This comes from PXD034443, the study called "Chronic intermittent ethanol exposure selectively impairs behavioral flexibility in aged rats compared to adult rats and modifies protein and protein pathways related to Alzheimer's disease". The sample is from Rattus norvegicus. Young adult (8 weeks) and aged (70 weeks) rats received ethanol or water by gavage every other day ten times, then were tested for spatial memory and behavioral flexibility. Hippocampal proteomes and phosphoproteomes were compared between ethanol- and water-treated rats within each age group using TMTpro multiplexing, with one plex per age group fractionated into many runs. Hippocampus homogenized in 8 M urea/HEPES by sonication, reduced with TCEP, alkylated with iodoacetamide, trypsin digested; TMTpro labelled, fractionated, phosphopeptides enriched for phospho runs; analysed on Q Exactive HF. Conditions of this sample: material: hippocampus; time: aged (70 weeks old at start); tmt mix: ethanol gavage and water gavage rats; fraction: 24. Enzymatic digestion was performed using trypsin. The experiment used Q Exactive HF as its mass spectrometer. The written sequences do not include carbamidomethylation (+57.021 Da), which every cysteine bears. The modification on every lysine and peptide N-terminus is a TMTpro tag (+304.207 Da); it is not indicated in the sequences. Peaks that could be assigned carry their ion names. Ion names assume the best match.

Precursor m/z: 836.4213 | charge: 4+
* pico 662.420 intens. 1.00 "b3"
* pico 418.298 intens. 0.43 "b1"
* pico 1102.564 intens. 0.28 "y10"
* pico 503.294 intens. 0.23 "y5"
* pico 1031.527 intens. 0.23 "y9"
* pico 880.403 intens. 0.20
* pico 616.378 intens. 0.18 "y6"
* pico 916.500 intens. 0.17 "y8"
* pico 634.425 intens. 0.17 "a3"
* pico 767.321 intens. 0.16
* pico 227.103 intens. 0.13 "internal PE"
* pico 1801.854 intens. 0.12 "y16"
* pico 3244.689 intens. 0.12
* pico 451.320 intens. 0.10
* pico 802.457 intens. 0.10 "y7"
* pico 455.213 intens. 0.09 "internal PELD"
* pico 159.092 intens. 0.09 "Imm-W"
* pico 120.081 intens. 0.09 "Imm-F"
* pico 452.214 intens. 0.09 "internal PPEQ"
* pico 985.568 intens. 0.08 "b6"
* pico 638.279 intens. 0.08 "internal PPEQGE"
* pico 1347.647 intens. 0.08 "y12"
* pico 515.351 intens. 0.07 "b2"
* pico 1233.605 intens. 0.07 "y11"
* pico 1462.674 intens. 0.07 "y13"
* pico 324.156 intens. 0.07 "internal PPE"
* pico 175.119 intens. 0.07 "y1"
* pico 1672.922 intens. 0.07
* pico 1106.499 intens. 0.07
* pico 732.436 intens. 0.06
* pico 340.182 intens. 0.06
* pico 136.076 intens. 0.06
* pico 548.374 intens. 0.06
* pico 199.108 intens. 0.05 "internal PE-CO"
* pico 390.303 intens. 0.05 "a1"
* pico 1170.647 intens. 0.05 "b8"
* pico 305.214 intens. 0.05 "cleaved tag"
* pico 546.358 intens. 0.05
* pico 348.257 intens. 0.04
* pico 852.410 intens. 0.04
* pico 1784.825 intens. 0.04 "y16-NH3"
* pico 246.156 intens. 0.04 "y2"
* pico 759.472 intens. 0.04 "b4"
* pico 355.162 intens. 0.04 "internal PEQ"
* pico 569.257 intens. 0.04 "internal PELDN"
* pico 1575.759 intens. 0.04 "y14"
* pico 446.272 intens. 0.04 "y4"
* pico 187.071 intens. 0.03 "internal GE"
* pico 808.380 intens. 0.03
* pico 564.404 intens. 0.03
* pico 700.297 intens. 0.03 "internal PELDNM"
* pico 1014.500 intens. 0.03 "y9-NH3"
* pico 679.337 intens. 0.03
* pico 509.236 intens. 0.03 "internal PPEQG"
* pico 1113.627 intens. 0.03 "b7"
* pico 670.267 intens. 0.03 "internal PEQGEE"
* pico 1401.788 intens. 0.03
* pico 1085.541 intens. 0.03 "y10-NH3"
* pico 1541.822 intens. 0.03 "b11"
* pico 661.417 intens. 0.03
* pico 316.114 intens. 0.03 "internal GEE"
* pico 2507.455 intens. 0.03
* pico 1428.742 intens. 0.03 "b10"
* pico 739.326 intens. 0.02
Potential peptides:
1. LPFPPEQGEELPELDNMADNWLGSIAR (99%)
Modified residues: only the fixed ones
Chemical formula: C143[13C]7H229N35[15N]2O47S
Matched intensity: 79%
Bonds covered: 22 of 26
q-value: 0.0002
Protein: Conserved oligomeric Golgi complex subunit 7 (Cog7, Q3T1G7)
Location: 661-687
Taxon: Rattus norvegicus
Precursor neutral mass: 3341.656 Da
Order not shown by the fragments: P5-E6, P12-E13, S24-I25